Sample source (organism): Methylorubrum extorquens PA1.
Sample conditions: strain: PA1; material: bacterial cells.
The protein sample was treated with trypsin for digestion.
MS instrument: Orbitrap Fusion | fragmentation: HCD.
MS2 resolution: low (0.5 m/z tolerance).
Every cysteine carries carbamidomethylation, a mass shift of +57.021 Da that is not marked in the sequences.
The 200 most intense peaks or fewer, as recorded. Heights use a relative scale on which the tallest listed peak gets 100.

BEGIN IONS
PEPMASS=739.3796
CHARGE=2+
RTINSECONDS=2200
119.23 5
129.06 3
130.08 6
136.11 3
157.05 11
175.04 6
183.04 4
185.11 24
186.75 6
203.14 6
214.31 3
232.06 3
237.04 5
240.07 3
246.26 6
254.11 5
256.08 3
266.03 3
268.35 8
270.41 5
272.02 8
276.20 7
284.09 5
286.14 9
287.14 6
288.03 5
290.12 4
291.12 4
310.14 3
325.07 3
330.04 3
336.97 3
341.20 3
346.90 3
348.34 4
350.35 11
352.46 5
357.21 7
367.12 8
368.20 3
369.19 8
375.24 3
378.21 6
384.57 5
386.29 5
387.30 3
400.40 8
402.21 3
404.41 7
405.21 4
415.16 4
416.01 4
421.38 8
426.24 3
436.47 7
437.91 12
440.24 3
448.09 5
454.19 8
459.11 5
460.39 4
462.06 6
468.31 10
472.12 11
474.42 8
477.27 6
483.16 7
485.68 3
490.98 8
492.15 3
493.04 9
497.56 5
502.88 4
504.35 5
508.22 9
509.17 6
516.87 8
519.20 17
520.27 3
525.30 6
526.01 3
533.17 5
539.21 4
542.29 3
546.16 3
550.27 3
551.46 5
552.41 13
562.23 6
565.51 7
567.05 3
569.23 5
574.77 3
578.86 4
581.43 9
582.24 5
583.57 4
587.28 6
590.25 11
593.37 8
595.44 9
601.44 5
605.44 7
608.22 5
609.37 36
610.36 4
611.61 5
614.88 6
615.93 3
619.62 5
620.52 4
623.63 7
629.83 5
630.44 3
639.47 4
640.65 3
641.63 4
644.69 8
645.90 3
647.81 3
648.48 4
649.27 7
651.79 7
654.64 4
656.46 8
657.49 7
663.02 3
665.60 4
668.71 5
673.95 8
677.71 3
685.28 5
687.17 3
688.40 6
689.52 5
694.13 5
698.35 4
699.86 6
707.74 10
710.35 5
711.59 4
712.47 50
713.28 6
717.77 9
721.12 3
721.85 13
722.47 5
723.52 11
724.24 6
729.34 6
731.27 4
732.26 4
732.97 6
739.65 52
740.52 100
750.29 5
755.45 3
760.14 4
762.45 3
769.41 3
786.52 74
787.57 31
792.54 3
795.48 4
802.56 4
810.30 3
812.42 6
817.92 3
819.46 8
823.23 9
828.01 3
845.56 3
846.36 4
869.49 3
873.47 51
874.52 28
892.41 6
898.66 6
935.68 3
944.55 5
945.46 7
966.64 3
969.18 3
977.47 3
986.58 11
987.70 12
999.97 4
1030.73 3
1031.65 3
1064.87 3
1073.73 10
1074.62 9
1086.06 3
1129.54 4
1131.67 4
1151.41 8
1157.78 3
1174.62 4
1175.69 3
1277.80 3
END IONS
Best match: TTTTSLSPVAAGDTR (confidence 99%)
Modifications: none | Chemical formula: C60H104N18O25 | Monoisotopic mass: 1476.7420 Da | Error: +1.8 ppm | Intensity explained: 20% | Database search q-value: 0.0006 | Observed mass: 1476.745 Da | Order not shown by the fragments: P8-V9, A11-R15
What each peak is: y5 at 519.20, y6 at 590.25, y8 at 786.52, y9 at 873.47, y10 at 986.58, y11 at 1073.73, b2 at 203.14, b6 at 605.44, y1-H2O at 157.05, b2-H2O at 185.11, b3-H2O at 286.14, b6-H2O at 587.28, y5 iso1 at 520.27, y8 iso1 at 787.57, y9 iso1 at 874.52